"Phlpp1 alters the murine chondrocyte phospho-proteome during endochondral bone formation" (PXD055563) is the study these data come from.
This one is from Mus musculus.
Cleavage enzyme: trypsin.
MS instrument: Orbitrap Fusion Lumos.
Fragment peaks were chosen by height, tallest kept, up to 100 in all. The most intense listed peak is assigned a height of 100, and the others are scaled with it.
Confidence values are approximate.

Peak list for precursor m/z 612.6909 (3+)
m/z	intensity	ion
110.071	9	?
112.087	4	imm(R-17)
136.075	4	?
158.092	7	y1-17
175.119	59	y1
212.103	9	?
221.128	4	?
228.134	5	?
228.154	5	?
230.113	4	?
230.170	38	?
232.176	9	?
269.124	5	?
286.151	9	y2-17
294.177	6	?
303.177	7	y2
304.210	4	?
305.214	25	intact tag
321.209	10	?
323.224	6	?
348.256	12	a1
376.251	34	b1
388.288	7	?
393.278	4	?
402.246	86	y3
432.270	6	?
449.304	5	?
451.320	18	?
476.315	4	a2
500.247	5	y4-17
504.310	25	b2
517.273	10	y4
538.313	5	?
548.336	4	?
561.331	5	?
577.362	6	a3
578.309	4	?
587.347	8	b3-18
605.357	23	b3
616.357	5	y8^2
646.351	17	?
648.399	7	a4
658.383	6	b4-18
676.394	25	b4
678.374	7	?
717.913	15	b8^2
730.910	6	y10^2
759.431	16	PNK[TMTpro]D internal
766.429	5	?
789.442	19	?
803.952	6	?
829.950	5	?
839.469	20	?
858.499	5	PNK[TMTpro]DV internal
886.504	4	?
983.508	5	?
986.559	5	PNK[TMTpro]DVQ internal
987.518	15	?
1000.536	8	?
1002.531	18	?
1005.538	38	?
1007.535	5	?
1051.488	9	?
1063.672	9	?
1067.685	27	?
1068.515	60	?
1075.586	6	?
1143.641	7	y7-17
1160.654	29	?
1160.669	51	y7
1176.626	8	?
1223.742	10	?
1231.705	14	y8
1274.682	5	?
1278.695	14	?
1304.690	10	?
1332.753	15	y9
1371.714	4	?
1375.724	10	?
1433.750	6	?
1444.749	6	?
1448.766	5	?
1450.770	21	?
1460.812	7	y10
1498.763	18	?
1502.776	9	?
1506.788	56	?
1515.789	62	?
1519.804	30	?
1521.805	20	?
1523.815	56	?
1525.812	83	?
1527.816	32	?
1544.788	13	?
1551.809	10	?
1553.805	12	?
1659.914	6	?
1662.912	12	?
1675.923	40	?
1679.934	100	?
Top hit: [TMTpro]-AQTAPNK[TMTpro]DVQR
Probability correct: 0.99
Mods: a TMTpro tag on the N-terminus and a TMTpro tag on K7
Calculated monoisotopic mass: 1835.0510 Da
Explained intensity: 31%
Protein match: Alanine--tRNA ligase, cytoplasmic (Aars1, Q8BGQ7)
Position in protein: 783-793
Species: Mus musculus
Precursor neutral mass: 1835.051 Da